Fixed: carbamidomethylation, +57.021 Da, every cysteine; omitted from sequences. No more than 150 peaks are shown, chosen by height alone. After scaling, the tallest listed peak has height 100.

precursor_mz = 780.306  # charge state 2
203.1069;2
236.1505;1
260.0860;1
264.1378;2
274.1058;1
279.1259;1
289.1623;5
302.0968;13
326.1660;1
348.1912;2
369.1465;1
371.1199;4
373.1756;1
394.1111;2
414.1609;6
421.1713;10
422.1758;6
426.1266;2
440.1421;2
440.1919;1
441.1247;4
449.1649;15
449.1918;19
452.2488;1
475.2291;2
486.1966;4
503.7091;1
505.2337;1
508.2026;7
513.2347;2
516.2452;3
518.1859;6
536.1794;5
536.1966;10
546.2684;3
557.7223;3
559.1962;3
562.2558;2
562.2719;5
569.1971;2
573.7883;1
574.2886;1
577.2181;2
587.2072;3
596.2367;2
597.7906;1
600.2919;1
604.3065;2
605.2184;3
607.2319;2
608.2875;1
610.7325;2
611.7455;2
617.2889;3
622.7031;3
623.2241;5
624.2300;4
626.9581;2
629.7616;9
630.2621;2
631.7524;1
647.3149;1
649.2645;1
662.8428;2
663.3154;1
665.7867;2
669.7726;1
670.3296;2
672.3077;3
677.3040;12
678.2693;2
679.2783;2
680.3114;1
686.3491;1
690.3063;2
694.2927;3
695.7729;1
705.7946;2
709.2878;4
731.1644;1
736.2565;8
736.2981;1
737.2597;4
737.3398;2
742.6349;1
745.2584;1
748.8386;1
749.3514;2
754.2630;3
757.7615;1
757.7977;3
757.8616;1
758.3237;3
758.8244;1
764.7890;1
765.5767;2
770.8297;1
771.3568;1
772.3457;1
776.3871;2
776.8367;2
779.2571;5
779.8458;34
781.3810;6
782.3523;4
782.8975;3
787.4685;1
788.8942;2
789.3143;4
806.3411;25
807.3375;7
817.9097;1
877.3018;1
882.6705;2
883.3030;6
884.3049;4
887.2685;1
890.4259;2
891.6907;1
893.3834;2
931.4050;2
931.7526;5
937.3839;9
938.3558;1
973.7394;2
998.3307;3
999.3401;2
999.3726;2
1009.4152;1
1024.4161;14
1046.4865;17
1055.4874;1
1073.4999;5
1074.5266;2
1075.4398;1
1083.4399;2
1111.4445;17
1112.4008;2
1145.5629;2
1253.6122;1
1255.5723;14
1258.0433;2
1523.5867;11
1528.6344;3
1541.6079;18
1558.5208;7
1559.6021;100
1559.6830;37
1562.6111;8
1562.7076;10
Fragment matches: p 1559.6021, y6 806.3411, y3 449.1918, b10 1111.4445, b4 449.1649, y8 1024.4161, b3 302.0968, y5 677.3040, a4 421.1713, b5 536.1966, y7 937.3839, y10++ 629.7616, b7-H2O 736.2565, y6 isotope 807.3375, a5 508.2026, b5-H2O 518.1859, a4 isotope 422.1758, b8 883.3030, y4 562.2719, b6 623.2241, y2 289.1623, y6-NH3 789.3143, b7-H2O isotope 737.2597, b6 isotope 624.2300, b8 isotope 884.3049, b9 998.3307, y11++ 694.2927, b7 754.2630, b6-H2O 605.2184, y10++ isotope 630.2621, b9 isotope 999.3401, y8-H2O++ 503.7091, a3 274.1058
Match: N[+0.9840]GEFSSMEDICNR (99%)
Mods: deamidation on N1; Explained intensity: 48%; Cleavages seen: 10 of 12; Source protein: DNA polymerase III subunit alpha (Amuc_0374, B2UNA1); Residues: 873-885; Organism: Akkermansia muciniphila

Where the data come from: Species sampled: Akkermansia muciniphila ATCC BAA-835. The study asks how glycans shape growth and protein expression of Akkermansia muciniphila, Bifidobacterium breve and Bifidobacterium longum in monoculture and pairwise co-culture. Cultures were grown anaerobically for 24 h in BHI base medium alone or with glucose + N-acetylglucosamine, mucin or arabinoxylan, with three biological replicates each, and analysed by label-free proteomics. The sample: strain: ATCC BAA-835; treatment: monoculture; medium: BHI base medium; material: cell pellet; time: 24 h. Peptides were produced with trypsin as the protease. Spectra from timsTOF Pro.